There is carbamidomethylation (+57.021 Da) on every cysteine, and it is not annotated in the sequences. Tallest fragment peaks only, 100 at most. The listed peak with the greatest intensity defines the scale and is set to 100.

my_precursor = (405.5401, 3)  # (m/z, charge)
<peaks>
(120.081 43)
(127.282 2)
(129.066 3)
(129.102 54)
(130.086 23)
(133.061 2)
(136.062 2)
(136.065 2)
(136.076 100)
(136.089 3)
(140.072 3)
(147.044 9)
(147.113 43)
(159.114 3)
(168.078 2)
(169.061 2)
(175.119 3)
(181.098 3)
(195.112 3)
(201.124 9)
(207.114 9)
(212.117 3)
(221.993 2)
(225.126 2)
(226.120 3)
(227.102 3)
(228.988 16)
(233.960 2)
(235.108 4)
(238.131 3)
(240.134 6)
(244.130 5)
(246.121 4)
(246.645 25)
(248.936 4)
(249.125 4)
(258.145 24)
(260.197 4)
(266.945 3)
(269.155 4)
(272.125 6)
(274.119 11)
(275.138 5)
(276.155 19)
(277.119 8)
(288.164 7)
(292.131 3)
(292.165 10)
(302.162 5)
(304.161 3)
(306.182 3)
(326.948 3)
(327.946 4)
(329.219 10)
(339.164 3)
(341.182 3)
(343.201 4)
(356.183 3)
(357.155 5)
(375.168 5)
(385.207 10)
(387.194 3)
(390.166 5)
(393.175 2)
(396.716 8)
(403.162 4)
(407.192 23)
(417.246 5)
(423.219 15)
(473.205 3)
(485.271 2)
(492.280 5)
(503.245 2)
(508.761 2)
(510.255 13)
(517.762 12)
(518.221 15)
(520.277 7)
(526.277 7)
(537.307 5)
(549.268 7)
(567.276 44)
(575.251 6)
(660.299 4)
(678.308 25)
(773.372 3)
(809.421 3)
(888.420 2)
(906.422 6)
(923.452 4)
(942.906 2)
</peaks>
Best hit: YKDLQGSFEK - 0.99
Formula: C55H83N13O18
Mass error: +0.5 ppm
Backbone bonds with an ion: 9 of 9
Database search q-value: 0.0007
Neutral mass: 1213.598 Da
Assigned peaks: 136.08 (imm(Y)), 129.10 (y1-H2O), 567.28 (y5), 147.11 (y1), 120.08 (imm(F)), 678.31 (y6-NH3), 258.15 (y2-H2O), 407.19 (b3), 130.09 (y1-NH3), 276.16 (y2), 423.22 (y3), 510.26 (y4), 517.76 (y9-NH3²⁺), 274.12 (GSF-H2O internal), 292.17 (b2), 207.11 (SF-CO internal), 277.12 (FE internal), 520.28 (b4), 549.27 (y5-H2O), 526.28 (y9²⁺), 906.42 (y8-NH3), 390.17 (b3-NH3), 244.13 (KD internal), 275.14 (b2-NH3), 492.28 (a4), 249.13 (FE-CO internal), 923.45 (y8), 235.11 (SF internal), 339.16 (y6-H2O²⁺), 212.12 (y3²⁺), 292.13 (GSF internal), 503.25 (b4-NH3), 485.27 (KDLQ internal)

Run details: Experimental condition: organism: Metallosphaera javensis and Candidatus Micrarchaeota ARM-1; material: whole cells; treatment: co-culture with symbiont ARM-1. The proteins were cleaved with trypsin. How were the spectra acquired? On Orbitrap Exploris 480, using HCD.